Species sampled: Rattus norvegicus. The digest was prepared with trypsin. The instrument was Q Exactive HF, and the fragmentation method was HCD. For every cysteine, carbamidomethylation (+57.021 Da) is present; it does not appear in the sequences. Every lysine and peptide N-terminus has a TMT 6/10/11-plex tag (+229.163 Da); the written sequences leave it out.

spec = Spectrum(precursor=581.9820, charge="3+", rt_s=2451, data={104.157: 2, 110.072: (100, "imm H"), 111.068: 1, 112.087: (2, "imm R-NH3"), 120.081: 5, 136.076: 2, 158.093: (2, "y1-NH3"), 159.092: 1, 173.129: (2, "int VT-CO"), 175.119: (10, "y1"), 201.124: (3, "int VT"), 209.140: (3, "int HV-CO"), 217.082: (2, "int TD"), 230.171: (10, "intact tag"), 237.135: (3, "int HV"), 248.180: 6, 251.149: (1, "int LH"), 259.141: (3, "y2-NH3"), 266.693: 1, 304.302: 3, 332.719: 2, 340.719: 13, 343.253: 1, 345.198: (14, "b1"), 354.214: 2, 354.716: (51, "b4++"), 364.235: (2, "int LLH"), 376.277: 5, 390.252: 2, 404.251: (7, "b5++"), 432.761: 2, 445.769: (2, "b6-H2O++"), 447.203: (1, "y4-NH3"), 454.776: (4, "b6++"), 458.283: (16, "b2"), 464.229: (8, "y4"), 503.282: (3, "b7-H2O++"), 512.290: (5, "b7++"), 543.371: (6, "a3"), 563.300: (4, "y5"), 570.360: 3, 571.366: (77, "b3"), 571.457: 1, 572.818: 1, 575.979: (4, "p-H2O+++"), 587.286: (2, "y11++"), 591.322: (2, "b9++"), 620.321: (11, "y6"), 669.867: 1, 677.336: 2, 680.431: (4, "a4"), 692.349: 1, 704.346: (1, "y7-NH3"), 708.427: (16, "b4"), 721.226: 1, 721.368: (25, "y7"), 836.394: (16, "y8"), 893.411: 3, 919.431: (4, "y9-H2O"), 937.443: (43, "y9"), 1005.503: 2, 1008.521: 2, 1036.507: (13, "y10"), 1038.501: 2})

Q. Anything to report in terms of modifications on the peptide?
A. Affirmative: deamidation on N1.

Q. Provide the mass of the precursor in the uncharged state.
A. With 1.00728 as the proton mass, (m/z − 1.00728) × 3 = 1742.924 Da.

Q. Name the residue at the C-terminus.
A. Arginine (R).

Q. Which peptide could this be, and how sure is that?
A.
1. N[Deamidated]LLHVTDTGVGMTR [high]